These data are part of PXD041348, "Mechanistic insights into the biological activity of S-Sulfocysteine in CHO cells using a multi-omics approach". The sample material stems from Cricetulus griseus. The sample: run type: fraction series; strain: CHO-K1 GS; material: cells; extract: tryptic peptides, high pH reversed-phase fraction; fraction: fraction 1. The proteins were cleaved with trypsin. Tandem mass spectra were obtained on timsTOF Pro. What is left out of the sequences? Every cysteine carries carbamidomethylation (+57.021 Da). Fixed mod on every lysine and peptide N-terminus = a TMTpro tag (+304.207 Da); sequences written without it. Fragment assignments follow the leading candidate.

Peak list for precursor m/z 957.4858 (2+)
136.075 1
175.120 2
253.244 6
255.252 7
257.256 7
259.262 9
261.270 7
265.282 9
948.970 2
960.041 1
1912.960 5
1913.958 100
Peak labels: immonium Y = 136.08; y1 = 175.12; prec-NH3++ = 948.97; prec = 1913.96
Top candidate: TEMQDNTYPEILR
How sure: toss-up
Neutral mass: 1912.957 Da